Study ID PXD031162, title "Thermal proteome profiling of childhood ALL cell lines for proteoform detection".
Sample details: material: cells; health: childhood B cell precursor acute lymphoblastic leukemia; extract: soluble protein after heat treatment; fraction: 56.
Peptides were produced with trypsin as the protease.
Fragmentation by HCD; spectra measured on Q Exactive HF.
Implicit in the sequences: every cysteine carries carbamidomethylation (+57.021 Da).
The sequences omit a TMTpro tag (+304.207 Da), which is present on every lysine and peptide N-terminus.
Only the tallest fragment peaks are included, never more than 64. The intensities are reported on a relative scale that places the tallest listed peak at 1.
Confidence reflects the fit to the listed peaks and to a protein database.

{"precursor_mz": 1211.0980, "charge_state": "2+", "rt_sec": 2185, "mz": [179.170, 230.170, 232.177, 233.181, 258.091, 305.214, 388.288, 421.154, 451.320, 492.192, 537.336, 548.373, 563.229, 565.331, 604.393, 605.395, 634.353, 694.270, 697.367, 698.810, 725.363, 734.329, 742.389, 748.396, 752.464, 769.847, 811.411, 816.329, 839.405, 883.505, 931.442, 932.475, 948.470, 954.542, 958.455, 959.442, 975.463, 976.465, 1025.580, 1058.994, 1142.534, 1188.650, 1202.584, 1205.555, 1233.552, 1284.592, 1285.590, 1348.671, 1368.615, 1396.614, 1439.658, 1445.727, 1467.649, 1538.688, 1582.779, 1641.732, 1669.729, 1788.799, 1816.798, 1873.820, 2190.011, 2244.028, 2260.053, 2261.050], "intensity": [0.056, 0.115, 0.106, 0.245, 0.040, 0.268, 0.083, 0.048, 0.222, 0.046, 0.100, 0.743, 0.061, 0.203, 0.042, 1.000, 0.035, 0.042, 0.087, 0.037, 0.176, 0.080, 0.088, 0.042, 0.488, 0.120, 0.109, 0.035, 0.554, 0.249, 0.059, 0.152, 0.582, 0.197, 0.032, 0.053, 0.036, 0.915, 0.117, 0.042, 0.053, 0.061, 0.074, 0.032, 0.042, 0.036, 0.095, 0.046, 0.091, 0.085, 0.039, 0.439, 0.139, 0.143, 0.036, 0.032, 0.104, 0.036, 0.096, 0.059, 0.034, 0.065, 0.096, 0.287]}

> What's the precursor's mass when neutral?
Neutral mass = 2 × (m/z − 1.00728) = 2420.181 Da.

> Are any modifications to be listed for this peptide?
No.

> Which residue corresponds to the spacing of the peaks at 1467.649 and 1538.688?
Observed difference: 71.039. Matching residue: alanine (A). Residue mass: 71.037.

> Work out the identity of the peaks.
y1 = 451.320, y2 = 548.373, y3 = 605.395, y4 = 752.464, y5 = 883.505, y6 = 954.542, y7 = 1025.580, y8 = 1188.650, y9 = 1348.671, y10 = 1445.727, y11 = 1582.779, b2 = 565.331, b3 = 725.363, b4 = 839.405, b5 = 976.465, b7 = 1233.552, b8 = 1396.614, b8++ = 698.810, b9 = 1467.649, b9++ = 734.329, b10 = 1538.688, b10++ = 769.847, b11 = 1669.729, b12 = 1816.798, b13 = 1873.820, b5-H2O = 958.455, b5-NH3 = 959.442, a2 = 537.336, a3 = 697.367, a4 = 811.411, a5 = 948.470, a7 = 1205.555, a8 = 1368.615, a9 = 1439.658, a11 = 1641.732, a12 = 1788.799, prec-NH3++ = 1202.584, internal PC = 258.091, internal PCY = 421.154, internal PCYA = 492.192, internal PCYAA = 563.229, internal PCYAAM = 694.270, cleaved tag = 305.214

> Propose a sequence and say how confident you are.
#1 PYCNHPCYAAMFGPK (near certain)

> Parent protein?
Cysteine-rich protein 1 (CRIP1, P50238), residues 50 to 64.

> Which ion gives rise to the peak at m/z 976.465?
The peak at m/z 976.465 is the ion b5, which here means the first 5 residues (PYCNH), charge 1+.